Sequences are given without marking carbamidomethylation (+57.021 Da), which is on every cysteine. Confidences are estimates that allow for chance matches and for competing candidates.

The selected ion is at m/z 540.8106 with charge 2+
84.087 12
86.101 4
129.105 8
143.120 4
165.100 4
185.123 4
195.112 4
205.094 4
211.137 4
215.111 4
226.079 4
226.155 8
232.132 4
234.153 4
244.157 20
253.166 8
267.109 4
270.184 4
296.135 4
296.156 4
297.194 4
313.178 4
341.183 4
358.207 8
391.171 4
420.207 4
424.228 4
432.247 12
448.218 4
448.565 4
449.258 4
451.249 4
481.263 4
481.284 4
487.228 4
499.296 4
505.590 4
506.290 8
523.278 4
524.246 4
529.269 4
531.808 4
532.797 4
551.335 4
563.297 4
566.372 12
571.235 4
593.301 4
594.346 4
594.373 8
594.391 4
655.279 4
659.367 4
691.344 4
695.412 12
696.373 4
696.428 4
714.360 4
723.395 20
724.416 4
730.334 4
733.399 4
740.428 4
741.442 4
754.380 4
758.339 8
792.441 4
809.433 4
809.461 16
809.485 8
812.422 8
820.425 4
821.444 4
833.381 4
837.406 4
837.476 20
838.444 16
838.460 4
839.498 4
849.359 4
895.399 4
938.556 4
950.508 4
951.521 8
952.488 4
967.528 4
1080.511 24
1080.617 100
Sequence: LRGPGLENPK (99%)
Bonds covered: 7 of 9
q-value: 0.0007
Protein match: Aspartate--tRNA(Asp/Asn) ligase (aspS, A0AB74KME1)
Position in protein: 76-85
Protein's organism: Helicobacter pylori
Neutral mass: 1079.607 Da
Order taken from the database: P4-G5, P9-K10
Peak labels: y2 244.157, y3 358.207, y7 754.380, y9 967.528, b2 270.184, b5 481.284, b6 594.373, b7 723.395, b8 837.476, y2-H2O 226.155, y3-NH3 341.183, y9-NH3 950.508, b2-NH3 253.166, b5-H2O++ 232.132, b8-NH3 820.425, a6 566.372, a7 695.412, a8 809.461, p-H2O++ 531.808, p 1080.617

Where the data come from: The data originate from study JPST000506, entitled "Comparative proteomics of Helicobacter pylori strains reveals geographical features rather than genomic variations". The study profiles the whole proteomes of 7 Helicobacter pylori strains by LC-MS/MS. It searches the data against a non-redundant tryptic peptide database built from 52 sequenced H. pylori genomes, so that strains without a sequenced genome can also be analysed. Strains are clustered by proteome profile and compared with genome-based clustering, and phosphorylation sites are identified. Recorded for this sample: organism: Helicobacter pylori. The digestion used trypsin.